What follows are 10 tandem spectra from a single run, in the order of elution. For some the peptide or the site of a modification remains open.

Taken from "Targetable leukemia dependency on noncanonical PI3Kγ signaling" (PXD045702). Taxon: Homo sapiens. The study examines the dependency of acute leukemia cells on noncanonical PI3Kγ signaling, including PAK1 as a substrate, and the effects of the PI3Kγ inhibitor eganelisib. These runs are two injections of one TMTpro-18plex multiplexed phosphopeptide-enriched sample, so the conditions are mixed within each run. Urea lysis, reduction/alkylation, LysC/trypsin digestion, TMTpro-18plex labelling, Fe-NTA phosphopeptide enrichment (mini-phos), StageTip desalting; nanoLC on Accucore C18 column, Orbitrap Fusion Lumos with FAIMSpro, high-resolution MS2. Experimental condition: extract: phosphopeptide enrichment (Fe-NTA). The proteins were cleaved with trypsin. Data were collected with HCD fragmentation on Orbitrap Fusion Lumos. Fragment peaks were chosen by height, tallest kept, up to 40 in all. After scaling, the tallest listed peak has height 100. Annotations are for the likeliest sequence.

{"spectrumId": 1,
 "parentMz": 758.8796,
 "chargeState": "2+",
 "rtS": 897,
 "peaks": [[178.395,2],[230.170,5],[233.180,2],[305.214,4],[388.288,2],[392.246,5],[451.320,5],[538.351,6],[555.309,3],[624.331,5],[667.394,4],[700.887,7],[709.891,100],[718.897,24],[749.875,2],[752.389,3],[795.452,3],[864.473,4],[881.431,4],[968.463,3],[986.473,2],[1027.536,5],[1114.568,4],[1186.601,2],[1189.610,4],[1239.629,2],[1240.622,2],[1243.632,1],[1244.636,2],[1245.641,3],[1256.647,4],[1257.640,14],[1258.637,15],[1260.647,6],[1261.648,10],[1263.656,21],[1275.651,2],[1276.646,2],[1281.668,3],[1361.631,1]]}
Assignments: [(451.32, "y1"), (538.35, "y2"), (667.39, "y3"), (795.45, "y4"), (392.25, "b1"), (555.31, "b2"), (864.47, "y5-H3PO4"), (1027.54, "y6-H3PO4"), (624.33, "b3-H3PO4"), (752.39, "b4-H3PO4"), (881.43, "b5-H3PO4"), (968.46, "b6-H3PO4"), (709.89, "p-H3PO4++"), (749.88, "p-H2O++"), (305.21, "cleaved tag")]
Leading candidate: [+304.2071]-SYS[+79.9663]QESK[+304.2071]
Confidence: 99%
Precursor mass error: -1.4 ppm | Intensity explained: 53% | Bonds covered: 6 of 6 | Order taken from the database: none

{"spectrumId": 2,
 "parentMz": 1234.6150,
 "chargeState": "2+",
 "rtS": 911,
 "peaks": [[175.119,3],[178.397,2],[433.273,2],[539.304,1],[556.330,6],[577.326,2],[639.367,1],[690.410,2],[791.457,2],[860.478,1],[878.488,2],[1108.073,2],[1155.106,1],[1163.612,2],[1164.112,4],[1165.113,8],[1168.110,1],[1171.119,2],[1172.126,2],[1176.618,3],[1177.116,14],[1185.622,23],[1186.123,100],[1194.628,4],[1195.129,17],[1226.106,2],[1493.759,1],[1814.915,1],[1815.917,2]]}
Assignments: [(175.12, "y1"), (556.33, "y4"), (433.27, "b1"), (577.33, "b3"), (690.41, "b4"), (791.46, "b5"), (878.49, "b6"), (539.30, "y4-NH3"), (639.37, "y5-H3PO4"), (860.48, "b6-H2O"), (1814.92, "b15-H3PO4"), (1185.62, "p-H3PO4++"), (1226.11, "p-NH3++"), (1815.92, "b15-H3PO4 M+1")]
Leading candidate: [+304.2071]-QGSITSPQANEQSVT[+79.9663]PQRR
Confidence: 80%
Alternatives: [+304.2071]-QGSITSPQANEQS[+79.9663]VTPQRR 5%; [+304.2071]-QGSITS[+79.9663]PQANEQSVTPQRR 5%
Same sequence; the site is what is uncertain.

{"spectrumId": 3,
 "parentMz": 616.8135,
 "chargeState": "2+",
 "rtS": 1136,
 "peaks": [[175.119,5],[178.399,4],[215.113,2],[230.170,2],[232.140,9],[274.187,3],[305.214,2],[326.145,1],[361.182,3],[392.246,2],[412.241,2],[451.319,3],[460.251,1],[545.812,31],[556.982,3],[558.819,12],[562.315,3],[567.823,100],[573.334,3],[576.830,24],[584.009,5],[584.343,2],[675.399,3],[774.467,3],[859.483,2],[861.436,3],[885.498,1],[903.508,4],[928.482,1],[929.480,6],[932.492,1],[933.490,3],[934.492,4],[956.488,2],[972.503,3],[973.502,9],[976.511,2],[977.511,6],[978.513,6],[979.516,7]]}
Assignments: [(175.12, "y1"), (232.14, "y2"), (361.18, "y3"), (460.25, "y4"), (573.33, "y5"), (392.25, "b1"), (215.11, "y2-NH3"), (562.32, "b3-H3PO4"), (675.40, "b4-H3PO4"), (774.47, "b5-H3PO4"), (903.51, "b6-H3PO4"), (567.82, "p-H3PO4++"), (305.21, "cleaved tag")]
Leading candidate: [+304.2071]-STS[+79.9663]LVEGR
Confidence: 65%
Alternatives: [+304.2071]-ST[+79.9663]SLVEGR 25%
Same sequence; the site is what is uncertain.

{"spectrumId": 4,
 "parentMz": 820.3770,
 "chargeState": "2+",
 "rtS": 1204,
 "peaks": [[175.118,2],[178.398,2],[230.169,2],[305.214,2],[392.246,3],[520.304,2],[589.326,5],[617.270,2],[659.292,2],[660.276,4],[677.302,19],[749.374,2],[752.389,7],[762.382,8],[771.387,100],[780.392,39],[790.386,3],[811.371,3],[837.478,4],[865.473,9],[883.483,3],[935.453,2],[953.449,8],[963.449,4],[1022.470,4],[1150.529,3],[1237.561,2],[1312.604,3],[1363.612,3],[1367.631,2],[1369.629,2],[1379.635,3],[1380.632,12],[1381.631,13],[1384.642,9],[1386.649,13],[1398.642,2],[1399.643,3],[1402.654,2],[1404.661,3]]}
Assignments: [(175.12, "y1"), (677.30, "y6"), (790.39, "y7"), (953.45, "y8"), (392.25, "b1"), (520.30, "b2"), (963.45, "b5"), (659.29, "y6-H2O"), (660.28, "y6-NH3"), (1022.47, "y9-H3PO4"), (1150.53, "y10-H3PO4"), (589.33, "b3-H3PO4"), (752.39, "b4-H3PO4"), (865.47, "b5-H3PO4"), (935.45, "a5"), (771.39, "p-H3PO4++"), (811.37, "p-H2O++"), (305.21, "cleaved tag")]
Leading candidate: [+304.2071]-SQS[+79.9663]YIPTSGC[+57.0215]R
Confidence: 99%
Precursor mass error: -0.2 ppm | Intensity explained: 58% | Bonds covered: 6 of 10 | Order taken from the database: P6-C10

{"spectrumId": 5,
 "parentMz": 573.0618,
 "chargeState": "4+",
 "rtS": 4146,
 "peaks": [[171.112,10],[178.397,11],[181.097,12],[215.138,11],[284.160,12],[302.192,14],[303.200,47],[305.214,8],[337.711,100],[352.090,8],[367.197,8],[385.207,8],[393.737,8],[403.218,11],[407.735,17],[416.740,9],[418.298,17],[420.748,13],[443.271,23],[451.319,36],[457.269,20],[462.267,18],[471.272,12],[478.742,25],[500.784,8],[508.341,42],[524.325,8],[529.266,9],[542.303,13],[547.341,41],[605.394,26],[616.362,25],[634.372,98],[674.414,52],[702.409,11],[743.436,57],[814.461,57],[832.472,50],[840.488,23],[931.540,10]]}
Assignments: [(451.32, "y1"), (508.34, "y2"), (605.39, "y3"), (303.20, "y3++"), (478.74, "y6++"), (529.27, "y7++"), (418.30, "b1"), (547.34, "b2"), (634.37, "b3"), (832.47, "b5"), (931.54, "b6"), (674.41, "y4-H3PO4"), (337.71, "y4-H3PO4++"), (616.36, "b3-H2O"), (814.46, "b5-H2O"), (215.14, "int(TL)"), (352.09, "int(PSS[+79.9663])"), (385.21, "int(SPTV)"), (403.22, "int(STLT)"), (305.21, "cleaved tag")]
Leading candidate: [+304.2071]-LESPTVSTLTPSS[+79.9663]PGK[+304.2071]
Confidence: 98%
Precursor mass error: +0.8 ppm | Intensity explained: 69% | Bonds covered: 10 of 15 | Order taken from the database: P4-T5, S7-L9, P11-S13

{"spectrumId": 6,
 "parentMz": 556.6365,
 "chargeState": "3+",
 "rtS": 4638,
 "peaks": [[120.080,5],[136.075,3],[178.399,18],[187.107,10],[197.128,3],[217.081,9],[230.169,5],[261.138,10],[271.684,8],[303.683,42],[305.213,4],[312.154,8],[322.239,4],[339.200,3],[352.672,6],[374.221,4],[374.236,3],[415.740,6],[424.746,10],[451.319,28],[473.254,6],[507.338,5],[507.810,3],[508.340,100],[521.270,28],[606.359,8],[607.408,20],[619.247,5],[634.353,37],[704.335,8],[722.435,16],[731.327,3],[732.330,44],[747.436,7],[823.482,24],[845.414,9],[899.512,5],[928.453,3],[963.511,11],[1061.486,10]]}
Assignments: [(451.32, "y1"), (508.34, "y2"), (607.41, "y3"), (722.44, "y4"), (823.48, "y5"), (619.25, "b2"), (732.33, "b3"), (845.41, "b4"), (1061.49, "b6"), (521.27, "b2-H3PO4"), (634.35, "b3-H3PO4"), (747.44, "b4-H3PO4"), (928.45, "b5-H2O"), (963.51, "b6-H3PO4"), (704.34, "a3"), (217.08, "int(TD)"), (305.21, "cleaved tag")]
Leading candidate: [+304.2071]-S[+79.9663]M[+15.9949]ILTDVGK[+304.2071]
Confidence: 99%
Precursor mass error: +0.9 ppm | Intensity explained: 68% | Bonds covered: 7 of 8 | Order taken from the database: S1-M2

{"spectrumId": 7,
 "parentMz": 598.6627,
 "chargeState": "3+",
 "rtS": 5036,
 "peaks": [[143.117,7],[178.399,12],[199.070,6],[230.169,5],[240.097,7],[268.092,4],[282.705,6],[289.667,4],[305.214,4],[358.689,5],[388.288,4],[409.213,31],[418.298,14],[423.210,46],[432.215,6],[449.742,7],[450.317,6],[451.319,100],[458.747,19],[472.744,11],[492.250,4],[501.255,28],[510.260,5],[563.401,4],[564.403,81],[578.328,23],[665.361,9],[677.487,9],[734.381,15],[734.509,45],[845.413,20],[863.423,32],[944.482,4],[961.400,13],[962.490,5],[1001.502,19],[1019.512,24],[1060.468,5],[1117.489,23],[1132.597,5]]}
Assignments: [(451.32, "y1"), (564.40, "y2"), (282.71, "y2++"), (677.49, "y3"), (734.51, "y4"), (418.30, "b1"), (578.33, "b2"), (665.36, "b3"), (961.40, "b5"), (1060.47, "b6"), (1117.49, "b7"), (734.38, "b4-H3PO4"), (863.42, "b5-H3PO4"), (962.49, "b6-H3PO4"), (1019.51, "b7-H3PO4"), (1132.60, "b8-H3PO4"), (305.21, "cleaved tag")]
Leading candidate: [+304.2071]-LC[+57.0215]SS[+79.9663]EVGLLK[+304.2071]
Confidence: 95%
Precursor mass error: +0.4 ppm | Intensity explained: 61% | Bonds covered: 8 of 9 | Order taken from the database: S4-E5

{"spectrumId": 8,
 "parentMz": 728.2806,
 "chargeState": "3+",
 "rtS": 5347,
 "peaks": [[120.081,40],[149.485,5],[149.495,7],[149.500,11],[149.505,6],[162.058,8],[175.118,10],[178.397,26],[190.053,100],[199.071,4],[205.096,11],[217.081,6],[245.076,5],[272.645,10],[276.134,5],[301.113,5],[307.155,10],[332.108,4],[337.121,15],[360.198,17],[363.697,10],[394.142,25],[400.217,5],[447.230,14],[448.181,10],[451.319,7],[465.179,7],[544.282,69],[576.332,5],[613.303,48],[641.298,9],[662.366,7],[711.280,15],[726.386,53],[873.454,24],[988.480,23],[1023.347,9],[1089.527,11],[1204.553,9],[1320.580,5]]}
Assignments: [(175.12, "y1"), (360.20, "y4"), (447.23, "y5"), (544.28, "y6"), (272.65, "y6++"), (711.28, "y7"), (190.05, "b1"), (337.12, "b2"), (394.14, "b3"), (465.18, "b4"), (613.30, "y7-H3PO4"), (307.16, "y7-H3PO4++"), (726.39, "y8-H3PO4"), (363.70, "y8-H3PO4++"), (873.45, "y9-H3PO4"), (988.48, "y10-H3PO4"), (1089.53, "y11-H3PO4"), (1204.55, "y12-H3PO4"), (162.06, "a1"), (199.07, "int(DT-H2O)"), (205.10, "int(FG)"), (217.08, "int(DT)"), (245.08, "int(DE)"), (276.13, "int(FGA)"), (301.11, "int(GAGD)"), (332.11, "int(DDT)"), (120.08, "imm(F)")]
Leading candidate: [+42.0106]-M[+15.9949]FGAGDEDDTDFLS[+79.9663]PSGGAR
Confidence: 99%
Precursor mass error: +0.1 ppm | Intensity explained: 83% | Bonds covered: 9 of 19 | Order taken from the database: G5-L13, G17-A19

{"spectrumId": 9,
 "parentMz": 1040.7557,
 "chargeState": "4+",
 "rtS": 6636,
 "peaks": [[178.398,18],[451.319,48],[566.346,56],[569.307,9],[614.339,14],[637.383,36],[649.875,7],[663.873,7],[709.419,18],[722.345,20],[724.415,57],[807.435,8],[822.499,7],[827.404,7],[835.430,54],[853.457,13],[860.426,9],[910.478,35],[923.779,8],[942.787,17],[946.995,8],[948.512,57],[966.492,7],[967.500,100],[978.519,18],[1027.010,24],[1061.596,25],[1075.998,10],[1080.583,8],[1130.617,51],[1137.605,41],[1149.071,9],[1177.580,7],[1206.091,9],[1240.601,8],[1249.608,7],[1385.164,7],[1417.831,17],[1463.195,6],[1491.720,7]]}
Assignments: [(451.32, "y1"), (566.35, "y2"), (637.38, "y3"), (724.42, "y4"), (853.46, "y5"), (910.48, "y6"), (967.50, "y7"), (1080.58, "y8"), (1137.61, "y9"), (569.31, "y9++"), (722.35, "b4"), (835.43, "b5"), (948.51, "b6"), (1061.60, "b7"), (1076.00, "b17++"), (1130.62, "b8-H3PO4"), (947.00, "b16-H3PO4++"), (1027.01, "b17-H3PO4++"), (1149.07, "b19-H3PO4++"), (1177.58, "b20-H3PO4++"), (1206.09, "b21-H3PO4++"), (1249.61, "b22-H3PO4++"), (1385.16, "b25-H3PO4++"), (1491.72, "b28-H3PO4++"), (807.44, "a5")]
Leading candidate: [+304.2071]-AEC[+57.0215]GLLLS[+79.9663]PVSGDVHAC[+57.0215]PFGGSVGDGVGIGGESADK[+304.2071]
Confidence: 98%
Precursor mass error: +1.2 ppm | Intensity explained: 81% | Bonds covered: 14 of 35 | Order taken from the database: A1-G4, S8-C17, P18-V27

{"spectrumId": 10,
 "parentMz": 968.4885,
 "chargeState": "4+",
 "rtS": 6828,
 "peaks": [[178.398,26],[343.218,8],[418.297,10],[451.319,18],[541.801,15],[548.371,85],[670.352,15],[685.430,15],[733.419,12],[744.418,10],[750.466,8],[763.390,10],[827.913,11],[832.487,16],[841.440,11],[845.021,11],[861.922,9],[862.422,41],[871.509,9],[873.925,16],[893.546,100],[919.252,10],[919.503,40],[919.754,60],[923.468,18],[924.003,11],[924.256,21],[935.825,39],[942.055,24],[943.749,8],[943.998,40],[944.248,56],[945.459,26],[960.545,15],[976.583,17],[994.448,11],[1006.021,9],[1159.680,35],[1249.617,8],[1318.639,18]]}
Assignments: [(1159.68, "y11"), (845.02, "y13++"), (893.55, "y14++"), (541.80, "b4++"), (670.35, "b6++"), (763.39, "b7++"), (827.91, "b8++"), (976.58, "y16-H3PO4++"), (862.42, "b9-H3PO4++"), (994.45, "b11-H3PO4++"), (944.00, "p-H3PO4++++"), (944.25, "p-H3PO4++++ M+1")]
Leading candidate: [+304.2071]-DK[+304.2071]DDQEWES[+79.9663]PS[+79.9663]PPK[+304.2071]PTVFISGVIAR
Confidence: 90%
Precursor mass error: -5.5 ppm | Intensity explained: 39% | Bonds covered: 7 of 24 | Order taken from the database: D1-D4, Q5-E6, S9-S11, P13-K14, P15-R25